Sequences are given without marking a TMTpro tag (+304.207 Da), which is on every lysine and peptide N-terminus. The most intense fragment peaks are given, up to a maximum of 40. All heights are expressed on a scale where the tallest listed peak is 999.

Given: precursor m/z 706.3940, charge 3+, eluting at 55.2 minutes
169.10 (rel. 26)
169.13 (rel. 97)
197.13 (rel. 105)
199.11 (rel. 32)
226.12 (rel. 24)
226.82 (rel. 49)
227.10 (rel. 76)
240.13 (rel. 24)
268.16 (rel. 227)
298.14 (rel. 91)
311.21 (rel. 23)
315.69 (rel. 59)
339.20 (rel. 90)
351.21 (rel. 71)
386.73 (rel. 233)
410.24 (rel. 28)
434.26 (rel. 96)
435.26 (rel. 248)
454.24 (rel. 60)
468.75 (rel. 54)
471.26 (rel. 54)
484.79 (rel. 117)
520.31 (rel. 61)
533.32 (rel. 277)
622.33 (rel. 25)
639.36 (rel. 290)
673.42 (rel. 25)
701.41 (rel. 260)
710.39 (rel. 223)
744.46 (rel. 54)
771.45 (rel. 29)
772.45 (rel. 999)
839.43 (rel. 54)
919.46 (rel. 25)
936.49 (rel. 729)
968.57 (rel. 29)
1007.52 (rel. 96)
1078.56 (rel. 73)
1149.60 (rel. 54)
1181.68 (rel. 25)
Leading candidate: EVPAAPVAAAPEAPAPQAR (0.99)
PTMs: only the fixed ones; Mass error: +0.0 ppm; Matched intensity: 83%; Bond coverage: 12 of 18; Source protein: Translation initiation factor IF-2 (infB, Q6MMS6); Protein positions: 186-204; Species: Bdellovibrio bacteriovorus; Observed mass: 2116.160 Da
Labelled peaks: {"169.10": "internal-PA", "169.13": "internal-VP-CO", "197.13": "internal-VP", "199.11": "internal-PE-CO", "226.12": "internal-PQ", "227.10": "internal-PE", "240.13": "internal-PAA", "268.16": "internal-VPA", "298.14": "internal-APE", "339.20": "internal-VPAA", "410.24": "internal-PVAAA", "434.26": "b1", "454.24": "y4-NH3", "468.75": "y9(2+)", "471.26": "y4", "533.32": "b2", "622.33": "y6-NH3", "639.36": "y6", "673.42": "a4", "701.41": "b4", "710.39": "y7", "744.46": "a5", "772.45": "b5", "839.43": "y8", "919.46": "y9-NH3", "936.49": "y9", "968.57": "b7", "1007.52": "y10", "1078.56": "y11", "1149.60": "y12", "1181.68": "b10"}

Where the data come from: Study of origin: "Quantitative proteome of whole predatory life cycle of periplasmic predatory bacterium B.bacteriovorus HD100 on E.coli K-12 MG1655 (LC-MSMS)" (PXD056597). Sample species: Bdellovibrio bacteriovorus HD100. Recorded for this sample: strain: HD100 and K-12 MG1655; material: cell pellet; genotype: wild type; medium: Ca/HEPES buffer. Digested with trypsin. The mass spectrometer was Orbitrap Fusion Lumos.